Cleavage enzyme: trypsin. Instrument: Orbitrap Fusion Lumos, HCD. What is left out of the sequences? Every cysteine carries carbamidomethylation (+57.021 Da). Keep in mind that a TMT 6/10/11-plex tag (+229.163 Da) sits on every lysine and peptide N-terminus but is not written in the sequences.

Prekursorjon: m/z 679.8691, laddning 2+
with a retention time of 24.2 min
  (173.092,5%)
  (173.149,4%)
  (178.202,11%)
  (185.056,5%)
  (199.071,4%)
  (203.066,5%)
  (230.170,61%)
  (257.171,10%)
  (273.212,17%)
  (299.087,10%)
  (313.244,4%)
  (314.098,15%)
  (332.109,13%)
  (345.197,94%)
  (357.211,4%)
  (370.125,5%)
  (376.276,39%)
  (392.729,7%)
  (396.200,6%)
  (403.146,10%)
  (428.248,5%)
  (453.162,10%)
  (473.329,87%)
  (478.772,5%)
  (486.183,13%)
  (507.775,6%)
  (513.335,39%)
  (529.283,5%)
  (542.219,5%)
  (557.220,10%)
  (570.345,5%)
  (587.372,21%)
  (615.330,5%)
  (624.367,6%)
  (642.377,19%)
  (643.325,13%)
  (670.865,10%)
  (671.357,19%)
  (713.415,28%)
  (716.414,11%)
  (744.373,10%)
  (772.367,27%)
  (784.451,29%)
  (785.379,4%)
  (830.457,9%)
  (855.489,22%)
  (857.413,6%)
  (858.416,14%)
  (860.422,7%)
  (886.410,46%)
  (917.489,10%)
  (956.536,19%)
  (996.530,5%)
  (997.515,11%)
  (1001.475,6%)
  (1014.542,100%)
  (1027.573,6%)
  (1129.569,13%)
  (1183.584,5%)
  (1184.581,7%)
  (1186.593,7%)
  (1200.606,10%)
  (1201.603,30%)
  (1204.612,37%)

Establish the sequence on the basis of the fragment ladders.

Converting the precursor at m/z 679.8691 (2+) to neutral mass gives 1357.724 Da.

Reading the y ions from the C-terminus, with water plus a proton (19.018) as the start:
y1 376.276: +357.258 = K(+229.16)
y2 473.329: +97.053 = P
y3 587.372: +114.043 = N
y4 716.414: +129.042 = E
y5 830.457: +114.043 = N
y6 917.489: +87.032 = S
y7 1014.542: +97.053 = P
From the last y ion to the whole peptide (MH+): 344.19 = D with the terminal +229.16

Reading the b ions from the N-terminus, with a proton (1.007) as the start:
b1 345.197: +344.190 = D with the terminal +229.16
b3 529.283: +184.086 = possibly P + S (order not shown)
b4 643.325: +114.042 = N
b5 772.367: +129.042 = E
b6 886.410: +114.043 = N
Last b ion to whole peptide (MH+, less water): 454.31 = possibly K(+229.16) + P (order not shown)

The assignment is DPSNENPK, and calculation gives its mass as 1357.724 Da.

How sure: 0.99
Ion assignments: 376.276 is y1 | 473.329 is y2 | 587.372 is y3 | 716.414 is y4 | 830.457 is y5 | 917.489 is y6 | 1014.542 is y7 | 507.775 is y7++ | 345.197 is b1 | 529.283 is b3 | 643.325 is b4 | 772.367 is b5 | 886.410 is b6 | 570.345 is y3-NH3 | 996.530 is y7-H2O | 997.515 is y7-NH3 | 615.330 is a4 | 744.373 is a5 | 858.416 is a6 | 670.865 is p-H2O++ | 671.357 is p-NH3++ | 542.219 is internal PSNEN | 230.170 is whole tag